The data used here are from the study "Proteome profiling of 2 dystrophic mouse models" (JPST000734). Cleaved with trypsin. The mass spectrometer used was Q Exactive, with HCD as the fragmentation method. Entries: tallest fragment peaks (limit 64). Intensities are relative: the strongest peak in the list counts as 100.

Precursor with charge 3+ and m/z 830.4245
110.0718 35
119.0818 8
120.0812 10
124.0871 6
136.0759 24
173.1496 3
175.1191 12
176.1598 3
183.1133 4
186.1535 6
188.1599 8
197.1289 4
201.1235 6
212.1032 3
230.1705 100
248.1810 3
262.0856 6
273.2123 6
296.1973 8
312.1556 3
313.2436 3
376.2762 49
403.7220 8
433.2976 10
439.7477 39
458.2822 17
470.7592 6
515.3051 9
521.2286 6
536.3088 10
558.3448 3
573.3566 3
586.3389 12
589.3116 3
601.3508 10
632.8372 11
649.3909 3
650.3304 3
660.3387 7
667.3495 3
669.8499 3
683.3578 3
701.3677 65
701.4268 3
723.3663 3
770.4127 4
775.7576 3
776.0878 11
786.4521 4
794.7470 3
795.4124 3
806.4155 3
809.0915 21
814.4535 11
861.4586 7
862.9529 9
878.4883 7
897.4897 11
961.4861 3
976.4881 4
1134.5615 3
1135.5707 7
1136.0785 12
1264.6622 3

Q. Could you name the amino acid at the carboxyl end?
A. The residue is lysine (K).

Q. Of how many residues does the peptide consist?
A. The peptide is 16 residues long.

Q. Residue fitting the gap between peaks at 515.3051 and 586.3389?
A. A residue mass of 71.0371, that of alanine (A), matches the observed gap of 71.0338.

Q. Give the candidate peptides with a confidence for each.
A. [+229.1629]-K[+100.0160]GADIM[+15.9949]YTGTLDC[+57.0215]WRK[+229.1629]
Confidence in the match: 0.90

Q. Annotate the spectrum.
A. 136.0759 = imm. Y, 230.1705 = tag ion, 376.2762 = y1, 439.7477 = y4(2+), 458.2822 = b1, 515.3051 = b2, 558.3448 = a3, 586.3389 = b3, 632.8372 = y8(2+), 683.3578 = y9(2+), 701.3677 = b4, 701.4268 = y3-NH3, 786.4521 = a5, 809.0915 = precursor-CH4SO(3+), 814.4535 = b5, 861.4586 = y4-NH3, 878.4883 = y4, 897.4897 = b6-CH4SO, 961.4861 = b6, 976.4881 = y5-NH3, 1264.6622 = y8

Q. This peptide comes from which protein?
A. ADP/ATP translocase 1 (Slc25a4, P48962), residues 245 to 260.

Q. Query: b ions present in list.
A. b1, b2, b3, b4, b5 and b6.